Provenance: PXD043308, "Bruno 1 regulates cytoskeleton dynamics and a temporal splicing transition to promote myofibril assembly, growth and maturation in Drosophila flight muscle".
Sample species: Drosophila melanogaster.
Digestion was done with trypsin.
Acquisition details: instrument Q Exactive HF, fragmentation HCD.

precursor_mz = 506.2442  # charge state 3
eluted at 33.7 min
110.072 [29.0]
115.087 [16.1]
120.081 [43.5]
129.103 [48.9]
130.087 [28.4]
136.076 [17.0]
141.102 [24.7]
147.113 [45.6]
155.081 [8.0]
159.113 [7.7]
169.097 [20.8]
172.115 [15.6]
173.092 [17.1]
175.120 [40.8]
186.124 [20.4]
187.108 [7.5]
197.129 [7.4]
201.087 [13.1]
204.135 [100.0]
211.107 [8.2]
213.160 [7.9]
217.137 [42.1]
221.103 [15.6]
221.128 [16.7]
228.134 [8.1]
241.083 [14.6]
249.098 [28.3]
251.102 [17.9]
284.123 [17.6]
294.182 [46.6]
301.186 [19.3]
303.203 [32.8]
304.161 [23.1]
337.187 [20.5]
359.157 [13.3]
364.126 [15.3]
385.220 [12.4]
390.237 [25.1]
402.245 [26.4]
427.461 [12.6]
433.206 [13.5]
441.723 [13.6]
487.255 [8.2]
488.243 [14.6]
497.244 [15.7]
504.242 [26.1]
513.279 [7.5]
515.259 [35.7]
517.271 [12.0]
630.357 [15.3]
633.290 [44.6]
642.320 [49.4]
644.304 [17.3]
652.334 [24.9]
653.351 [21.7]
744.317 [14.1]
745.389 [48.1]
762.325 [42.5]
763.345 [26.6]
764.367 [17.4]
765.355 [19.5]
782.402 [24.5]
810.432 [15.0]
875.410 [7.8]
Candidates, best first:
  K[Carbamidomethyl]AQQELEEAEER [80%]
  [Carbamidomethyl]-KAQQELEEAEER [10%]
Precursor neutral mass: 1515.711 Da
Explained peaks (first sequence):
y_1: 175.120
y_2: 304.161
y_3: 433.206
y_4: 504.242
y_5: 633.290
y_6: 762.325
y_7: 875.410
b_3: 385.220
b_4: 513.279
b_5: 642.320
y_6-H2O: 744.317
b_2-H2O++: 120.081